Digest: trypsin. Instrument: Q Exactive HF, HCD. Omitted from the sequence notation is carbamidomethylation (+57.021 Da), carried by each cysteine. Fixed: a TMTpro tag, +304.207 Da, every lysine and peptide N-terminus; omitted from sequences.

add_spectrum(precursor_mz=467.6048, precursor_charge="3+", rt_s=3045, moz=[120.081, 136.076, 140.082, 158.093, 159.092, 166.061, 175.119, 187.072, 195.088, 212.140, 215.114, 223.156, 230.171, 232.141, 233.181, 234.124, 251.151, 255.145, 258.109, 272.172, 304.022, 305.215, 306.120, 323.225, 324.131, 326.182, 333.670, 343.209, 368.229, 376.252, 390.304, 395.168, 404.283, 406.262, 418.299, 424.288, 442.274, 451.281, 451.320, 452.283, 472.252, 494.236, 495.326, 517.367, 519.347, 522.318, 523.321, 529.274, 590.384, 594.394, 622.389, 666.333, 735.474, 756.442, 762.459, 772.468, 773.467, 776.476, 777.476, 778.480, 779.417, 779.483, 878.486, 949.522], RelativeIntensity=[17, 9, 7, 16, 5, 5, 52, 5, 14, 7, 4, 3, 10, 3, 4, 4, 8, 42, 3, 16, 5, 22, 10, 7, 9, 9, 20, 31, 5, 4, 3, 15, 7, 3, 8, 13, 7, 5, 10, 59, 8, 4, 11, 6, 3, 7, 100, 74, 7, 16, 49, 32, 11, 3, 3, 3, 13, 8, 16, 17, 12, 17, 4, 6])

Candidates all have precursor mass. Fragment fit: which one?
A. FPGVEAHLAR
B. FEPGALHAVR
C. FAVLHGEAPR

Option C.

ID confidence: very high, 99%
Annotation:
523.321 → b2
529.274 → y5
452.283 → b1
175.119 → y1
622.389 → b3
255.145 → y2-NH3
666.333 → y6
343.209 → y3
305.215 → cleaved tag
333.670 → y6^2
120.081 → imm. F
594.394 → a3
272.172 → y2
158.093 → y1-NH3
395.168 → HGEA internal
195.088 → HG internal
424.288 → a1
779.417 → y7
735.474 → b4
495.326 → a2
306.120 → HGE-H2O internal
326.182 → y3-NH3
324.131 → HGE internal
472.252 → y4
251.151 → LH internal
949.522 → y9
187.072 → GE internal
878.486 → y8
223.156 → LH-CO internal
258.109 → GEA internal